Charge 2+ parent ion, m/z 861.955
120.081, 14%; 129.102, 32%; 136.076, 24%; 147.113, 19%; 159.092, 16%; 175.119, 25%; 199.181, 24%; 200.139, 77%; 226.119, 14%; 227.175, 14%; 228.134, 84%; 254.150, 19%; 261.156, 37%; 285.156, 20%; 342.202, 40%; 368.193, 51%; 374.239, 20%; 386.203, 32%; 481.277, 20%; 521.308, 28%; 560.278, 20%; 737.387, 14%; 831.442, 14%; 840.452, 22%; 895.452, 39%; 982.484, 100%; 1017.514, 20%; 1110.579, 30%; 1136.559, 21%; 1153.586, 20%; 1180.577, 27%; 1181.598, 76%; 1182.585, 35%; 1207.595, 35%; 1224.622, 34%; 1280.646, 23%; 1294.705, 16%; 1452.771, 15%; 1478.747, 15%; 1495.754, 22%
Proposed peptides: {"NLGTIAK[+43.0058]SGTSEFLNK": "90%"}
Modifications: carbamylation on K7
Theoretical neutral mass: 1721.8948 Da
Share of listed intensity explained: 59%
Bonds covered: 12 of 15
Source protein: Endoplasmin (HSP90B1, P14625)
Position in protein: 162-177
Protein's organism: Homo sapiens
Observed mass: 1721.895 Da
Fragment assignments: y1 at 147.113, y2 at 261.156, y3 at 374.239, y4 at 521.308, y6 at 737.387, y8 at 895.452, y9 at 982.484, y10 at 1153.586, y11 at 1224.622, b2 at 228.134, b3 at 285.156, b4 at 386.203, y1-H2O at 129.102, y10-NH3 at 1136.559, y11-NH3 at 1207.595, y14-NH3 at 1478.747, b4-H2O at 368.193, b5-H2O at 481.277, a2 at 200.139, F immonium at 120.081

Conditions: This sample is of Homo sapiens origin. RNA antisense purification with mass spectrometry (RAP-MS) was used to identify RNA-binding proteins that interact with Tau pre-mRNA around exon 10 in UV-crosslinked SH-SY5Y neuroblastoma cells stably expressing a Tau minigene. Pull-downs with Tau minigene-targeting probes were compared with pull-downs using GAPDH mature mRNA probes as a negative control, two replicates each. Recorded for this sample: strain: SH-SY5Y; material: cells; genotype: stably expressing Tau minigene; treatment: GAPDH mRNA probe pull-down (control); extract: RNA antisense purification after UV crosslinking. Proteins were proteolysed with trypsin. Acquisition details: instrument Q Exactive HF, fragmentation HCD.